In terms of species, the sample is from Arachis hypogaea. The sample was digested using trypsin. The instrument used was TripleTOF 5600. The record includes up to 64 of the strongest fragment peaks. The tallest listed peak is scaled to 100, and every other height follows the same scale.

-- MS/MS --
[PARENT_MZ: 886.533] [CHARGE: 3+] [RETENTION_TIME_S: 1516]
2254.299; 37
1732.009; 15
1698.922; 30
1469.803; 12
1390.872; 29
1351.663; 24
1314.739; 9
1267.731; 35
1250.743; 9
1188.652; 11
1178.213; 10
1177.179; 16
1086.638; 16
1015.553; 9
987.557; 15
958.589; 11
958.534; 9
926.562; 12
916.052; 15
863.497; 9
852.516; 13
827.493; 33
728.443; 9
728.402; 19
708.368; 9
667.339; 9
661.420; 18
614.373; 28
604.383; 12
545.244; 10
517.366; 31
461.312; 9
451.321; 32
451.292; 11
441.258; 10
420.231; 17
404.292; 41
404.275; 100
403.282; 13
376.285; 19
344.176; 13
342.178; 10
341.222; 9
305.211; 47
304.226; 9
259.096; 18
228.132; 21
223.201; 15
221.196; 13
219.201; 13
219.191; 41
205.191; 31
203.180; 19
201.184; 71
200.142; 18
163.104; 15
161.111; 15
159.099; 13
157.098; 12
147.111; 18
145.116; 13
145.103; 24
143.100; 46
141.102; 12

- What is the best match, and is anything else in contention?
  (+304.21)-VISGPAEK(+304.21)PMIVVNYK(+304.21) (99%)

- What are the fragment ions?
    305.211 intact tag
  376.285 a1
  404.275 b1
  451.321 y1
  517.366 b2
  614.373 y2
  661.420 b4
  827.493 y4
  916.052 b12^2
  926.562 y5
  958.534 b7
  1267.731 y8
  1390.872 b8
  1732.009 b11
  2254.299 y15

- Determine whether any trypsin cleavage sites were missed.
  It has none.